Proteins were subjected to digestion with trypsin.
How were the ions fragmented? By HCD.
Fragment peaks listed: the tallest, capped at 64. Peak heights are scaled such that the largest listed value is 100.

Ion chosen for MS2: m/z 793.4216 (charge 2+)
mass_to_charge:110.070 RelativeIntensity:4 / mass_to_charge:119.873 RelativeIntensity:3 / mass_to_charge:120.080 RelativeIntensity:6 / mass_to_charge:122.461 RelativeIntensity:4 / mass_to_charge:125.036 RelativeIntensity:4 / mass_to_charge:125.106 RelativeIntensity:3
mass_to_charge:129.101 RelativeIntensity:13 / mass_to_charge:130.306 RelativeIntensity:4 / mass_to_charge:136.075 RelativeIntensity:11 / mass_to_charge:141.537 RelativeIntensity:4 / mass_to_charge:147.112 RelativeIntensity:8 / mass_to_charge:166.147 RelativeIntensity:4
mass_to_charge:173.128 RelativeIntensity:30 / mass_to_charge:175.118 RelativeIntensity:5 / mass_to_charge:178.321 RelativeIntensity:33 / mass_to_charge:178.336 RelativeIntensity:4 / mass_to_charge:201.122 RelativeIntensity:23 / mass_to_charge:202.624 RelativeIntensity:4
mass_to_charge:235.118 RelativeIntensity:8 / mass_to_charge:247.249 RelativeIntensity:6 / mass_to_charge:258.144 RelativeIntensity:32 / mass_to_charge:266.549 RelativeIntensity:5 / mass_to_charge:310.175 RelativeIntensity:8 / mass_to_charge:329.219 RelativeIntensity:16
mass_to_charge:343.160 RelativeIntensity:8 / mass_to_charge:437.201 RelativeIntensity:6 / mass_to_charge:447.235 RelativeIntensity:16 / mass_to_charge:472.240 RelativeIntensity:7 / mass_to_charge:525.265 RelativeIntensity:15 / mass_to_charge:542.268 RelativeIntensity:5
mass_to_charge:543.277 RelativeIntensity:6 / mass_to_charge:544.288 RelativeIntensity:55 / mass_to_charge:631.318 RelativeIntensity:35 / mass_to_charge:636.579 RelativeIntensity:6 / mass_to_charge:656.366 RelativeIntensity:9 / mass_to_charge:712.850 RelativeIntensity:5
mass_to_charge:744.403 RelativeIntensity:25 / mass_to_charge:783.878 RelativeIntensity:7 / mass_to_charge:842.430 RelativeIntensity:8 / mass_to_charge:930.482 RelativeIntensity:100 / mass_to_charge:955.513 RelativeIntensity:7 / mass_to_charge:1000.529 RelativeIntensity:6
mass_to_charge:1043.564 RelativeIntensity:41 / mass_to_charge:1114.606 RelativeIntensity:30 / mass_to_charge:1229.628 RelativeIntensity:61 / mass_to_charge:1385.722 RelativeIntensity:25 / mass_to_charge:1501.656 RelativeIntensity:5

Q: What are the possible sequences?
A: SLGVDAIWLSPHYK [0.99]

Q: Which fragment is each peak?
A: 147.11 (y1) | 310.18 (y2) | 447.24 (y3) | 544.29 (y4) | 631.32 (y5) | 744.40 (y6) | 930.48 (y7) | 1043.56 (y8) | 1114.61 (y9) | 1229.63 (y10) | 1385.72 (y12) | 201.12 (b2) | 258.14 (b3) | 472.24 (b5) | 543.28 (b6) | 656.37 (b7) | 842.43 (b8) | 955.51 (b9) | 129.10 (y1-H2O) | 525.27 (b6-H2O) | 173.13 (a2) | 235.12 (PH internal) | 343.16 (GVDA internal) | 110.07 (imm. H) | 136.08 (imm. Y)

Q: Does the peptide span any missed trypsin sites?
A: No missed cleavages.

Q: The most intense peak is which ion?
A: m/z 930.482 is labelled y7, which refers to the last 7 residues (WLSPHYK), charge 1+.